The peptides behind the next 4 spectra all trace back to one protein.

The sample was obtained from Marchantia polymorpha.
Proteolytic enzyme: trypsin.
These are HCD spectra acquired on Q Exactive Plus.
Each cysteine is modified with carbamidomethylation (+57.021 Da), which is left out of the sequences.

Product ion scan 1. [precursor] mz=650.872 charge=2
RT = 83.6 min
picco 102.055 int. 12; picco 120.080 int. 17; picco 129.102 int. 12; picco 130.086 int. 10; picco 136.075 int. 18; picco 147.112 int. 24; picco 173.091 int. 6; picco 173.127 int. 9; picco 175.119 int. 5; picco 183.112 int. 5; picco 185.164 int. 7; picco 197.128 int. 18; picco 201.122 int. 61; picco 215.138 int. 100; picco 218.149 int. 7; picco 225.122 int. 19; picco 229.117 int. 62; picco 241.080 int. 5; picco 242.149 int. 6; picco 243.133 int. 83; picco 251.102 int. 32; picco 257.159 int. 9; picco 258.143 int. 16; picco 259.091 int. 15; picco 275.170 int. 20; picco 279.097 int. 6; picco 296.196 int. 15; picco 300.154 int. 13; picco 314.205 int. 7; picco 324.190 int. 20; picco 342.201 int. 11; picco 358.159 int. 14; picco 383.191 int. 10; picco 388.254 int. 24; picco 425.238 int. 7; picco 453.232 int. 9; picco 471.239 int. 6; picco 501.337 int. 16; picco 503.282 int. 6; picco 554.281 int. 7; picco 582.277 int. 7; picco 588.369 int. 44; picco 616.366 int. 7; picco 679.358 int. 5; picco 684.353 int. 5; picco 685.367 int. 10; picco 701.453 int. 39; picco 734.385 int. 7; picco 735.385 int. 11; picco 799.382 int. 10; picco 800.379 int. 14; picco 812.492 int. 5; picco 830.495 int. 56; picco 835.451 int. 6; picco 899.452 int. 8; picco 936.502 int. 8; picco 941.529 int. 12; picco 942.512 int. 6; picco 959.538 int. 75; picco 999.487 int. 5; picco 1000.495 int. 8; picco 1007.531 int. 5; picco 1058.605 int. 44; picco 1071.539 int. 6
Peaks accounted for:
mz,ion
147.112,y(1)
275.170,y(2)
388.254,y(3)
501.337,y(4)
588.369,y(5)
701.453,y(6)
830.495,y(7)
959.538,y(8)
1058.605,y(9)
243.133,b(2)
342.201,b(3)
471.239,b(4)
129.102,y(1)-18
130.086,y(1)-17
257.159,y(2)-18
258.143,y(2)-17
812.492,y(7)-18
941.529,y(8)-18
942.512,y(8)-17
225.122,b(2)-18
324.190,b(3)-18
453.232,b(4)-18
582.277,b(5)-18
102.055,a(1)
215.138,a(2)
314.205,a(3)
173.127,internal-LS-28
183.112,internal-LS-18
201.122,internal-LS
229.117,internal-VE
241.080,internal-EE-18
242.149,internal-LQ
259.091,internal-EE
358.159,internal-VEE
First choice: ELVEELSLLQK (confidence 99%)

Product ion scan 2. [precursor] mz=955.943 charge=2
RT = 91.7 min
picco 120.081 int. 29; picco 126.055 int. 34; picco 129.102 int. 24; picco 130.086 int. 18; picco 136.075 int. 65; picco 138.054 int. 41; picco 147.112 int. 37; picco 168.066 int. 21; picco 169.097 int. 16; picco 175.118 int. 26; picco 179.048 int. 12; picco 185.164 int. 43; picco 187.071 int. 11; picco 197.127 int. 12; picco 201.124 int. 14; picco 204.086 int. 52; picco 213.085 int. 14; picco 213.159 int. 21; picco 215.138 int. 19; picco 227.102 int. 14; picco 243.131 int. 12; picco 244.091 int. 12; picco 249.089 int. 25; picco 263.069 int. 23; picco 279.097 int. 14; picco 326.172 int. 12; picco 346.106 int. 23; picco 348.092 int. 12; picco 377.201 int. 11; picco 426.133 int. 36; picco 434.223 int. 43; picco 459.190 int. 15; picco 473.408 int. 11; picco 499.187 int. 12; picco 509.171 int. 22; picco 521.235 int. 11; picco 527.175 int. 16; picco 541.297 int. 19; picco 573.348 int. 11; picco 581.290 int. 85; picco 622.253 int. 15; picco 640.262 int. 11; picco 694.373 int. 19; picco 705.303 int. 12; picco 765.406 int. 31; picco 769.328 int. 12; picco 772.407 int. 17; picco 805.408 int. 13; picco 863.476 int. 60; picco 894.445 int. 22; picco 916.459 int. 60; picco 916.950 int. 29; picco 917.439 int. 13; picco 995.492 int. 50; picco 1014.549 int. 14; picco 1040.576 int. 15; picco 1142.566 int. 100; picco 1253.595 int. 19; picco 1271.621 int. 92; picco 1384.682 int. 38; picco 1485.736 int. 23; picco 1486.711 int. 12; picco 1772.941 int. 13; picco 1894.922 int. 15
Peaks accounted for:
mz,ion
147.112,y(1)
377.201,y(3)
434.223,y(4)
581.290,y(5)
694.373,y(6)
765.406,y(7)
894.445,y(8)
995.492,y(9)
1142.566,y(10)
1271.621,y(11)
1384.682,y(12)
1485.736,y(13)
279.097,b(2)
426.133,b(3)
527.175,b(4)
640.262,b(5)
129.102,y(1)-18
130.086,y(1)-17
1253.595,y(11)-18
509.171,b(4)-18
622.253,b(5)-18
705.303,b(6)-64
197.127,internal-TL-18
215.138,internal-TL
243.131,internal-LE
249.089,internal-M(ox)T
263.069,internal-DM(ox)
120.081,imm(F)
136.075,imm(Y)
First choice: YDM(ox)TLEFTEAIFGTEK (confidence 99%)

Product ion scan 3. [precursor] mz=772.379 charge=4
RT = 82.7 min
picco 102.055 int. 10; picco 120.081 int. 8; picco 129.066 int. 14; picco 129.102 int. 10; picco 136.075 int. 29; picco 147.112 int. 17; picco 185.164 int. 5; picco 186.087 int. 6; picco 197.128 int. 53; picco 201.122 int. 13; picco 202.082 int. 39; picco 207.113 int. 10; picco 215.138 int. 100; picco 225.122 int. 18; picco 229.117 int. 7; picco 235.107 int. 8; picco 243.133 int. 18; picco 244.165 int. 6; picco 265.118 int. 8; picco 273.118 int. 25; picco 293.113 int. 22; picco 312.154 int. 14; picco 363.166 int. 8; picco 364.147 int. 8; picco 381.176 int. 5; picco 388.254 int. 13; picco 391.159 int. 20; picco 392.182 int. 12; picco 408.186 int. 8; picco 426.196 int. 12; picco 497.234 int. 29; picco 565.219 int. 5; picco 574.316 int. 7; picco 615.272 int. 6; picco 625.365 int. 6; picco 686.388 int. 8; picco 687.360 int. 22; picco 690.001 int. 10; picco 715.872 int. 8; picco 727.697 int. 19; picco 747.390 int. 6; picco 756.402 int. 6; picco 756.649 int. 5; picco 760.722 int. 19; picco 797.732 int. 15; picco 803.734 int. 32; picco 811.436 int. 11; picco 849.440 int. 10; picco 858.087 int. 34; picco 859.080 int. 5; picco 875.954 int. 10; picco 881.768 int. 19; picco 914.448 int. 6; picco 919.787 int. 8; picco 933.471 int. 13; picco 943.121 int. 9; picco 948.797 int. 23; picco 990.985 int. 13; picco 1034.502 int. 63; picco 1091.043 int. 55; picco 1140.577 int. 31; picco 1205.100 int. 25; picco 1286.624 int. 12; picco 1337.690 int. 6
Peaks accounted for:
mz,ion
147.112,y(1)
388.254,y(4)
574.316,y(6)
849.440,y(8)
747.390,y(13)^2+
811.436,y(14)^2+
875.954,y(15)^2+
933.471,y(16)^2+
990.985,y(17)^2+
1034.502,y(18)^2+
690.001,y(18)^3+
1091.043,y(19)^2+
727.697,y(19)^3+
1140.577,y(20)^2+
760.722,y(20)^3+
1205.100,y(21)^2+
803.734,y(21)^3+
1286.624,y(22)^2+
858.087,y(22)^3+
881.768,y(23)^3+
919.787,y(24)^3+
948.797,y(25)^3+
243.133,b(2)
129.102,y(1)-18
225.122,b(2)-18
312.154,b(3)-18
426.196,b(4)-18
497.234,b(5)-18
102.055,a(1)
215.138,a(2)
129.066,internal-AG
186.087,internal-NA
201.122,internal-IS
202.082,internal-SN
207.113,internal-AY-28
229.117,internal-EV
235.107,internal-AY
265.118,internal-YE-28
273.118,internal-SNA
293.113,internal-YE
364.147,internal-AYE
391.159,internal-DQF
392.182,internal-YEV
120.081,imm(F)
136.075,imm(Y)
First choice: EISNAYEVLSDDEKRPLYDQFGEAGIK (confidence 99%)

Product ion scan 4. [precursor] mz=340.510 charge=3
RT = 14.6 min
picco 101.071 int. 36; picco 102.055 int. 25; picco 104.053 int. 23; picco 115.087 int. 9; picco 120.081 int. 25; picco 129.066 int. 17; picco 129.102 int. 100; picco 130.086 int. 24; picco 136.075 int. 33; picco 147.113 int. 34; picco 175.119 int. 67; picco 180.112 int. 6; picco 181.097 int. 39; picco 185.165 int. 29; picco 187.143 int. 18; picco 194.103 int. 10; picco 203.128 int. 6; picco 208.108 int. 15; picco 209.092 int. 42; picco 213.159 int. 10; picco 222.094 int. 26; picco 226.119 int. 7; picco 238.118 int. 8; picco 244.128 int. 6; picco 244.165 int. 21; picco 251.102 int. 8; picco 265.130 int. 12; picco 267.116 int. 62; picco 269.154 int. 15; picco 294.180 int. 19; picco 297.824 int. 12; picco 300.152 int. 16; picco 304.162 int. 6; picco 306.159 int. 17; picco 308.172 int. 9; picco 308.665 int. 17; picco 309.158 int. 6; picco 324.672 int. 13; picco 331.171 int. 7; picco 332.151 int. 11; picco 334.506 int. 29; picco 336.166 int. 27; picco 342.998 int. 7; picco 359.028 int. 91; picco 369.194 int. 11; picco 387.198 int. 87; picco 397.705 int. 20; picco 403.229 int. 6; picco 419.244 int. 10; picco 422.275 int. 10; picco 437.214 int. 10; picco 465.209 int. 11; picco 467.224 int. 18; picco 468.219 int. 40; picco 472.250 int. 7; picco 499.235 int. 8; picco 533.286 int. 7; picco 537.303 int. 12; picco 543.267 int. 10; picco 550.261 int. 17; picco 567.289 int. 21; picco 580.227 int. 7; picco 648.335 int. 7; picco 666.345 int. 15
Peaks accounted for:
mz,ion
147.113,y(1)
294.180,y(2)
422.275,y(3)
537.303,y(4)
269.154,y(4)^2+
666.345,y(5)
369.194,y(6)^2+
397.705,y(7)^2+
297.824,y(8)^3+
226.119,b(2)
129.102,y(1)-18
130.086,y(1)-17
203.128,y(3)-17^2+
648.335,y(5)-18
324.672,y(5)-18^2+
208.108,b(2)-18
209.092,b(2)-17
265.130,b(3)-18
336.166,b(4)-18
465.209,b(5)-18
101.071,a(1)
334.506,parent-18^3+
102.055,imm(E)
120.081,imm(F)
First choice: QPGAEDKFK (confidence 99%)

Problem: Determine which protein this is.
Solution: J domain-containing protein (AXG93_3825s1200, A0A176W839).

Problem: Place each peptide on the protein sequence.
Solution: QPGAEDKFK (187-195), EISNAYEVLSDDEKRPLYDQFGEAGIK (196-222), YDMTLEFTEAIFGTEK (286-301), ELVEELSLLQK (511-521).

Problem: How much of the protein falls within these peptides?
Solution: Coverage: 63 of 676 residues, 9%.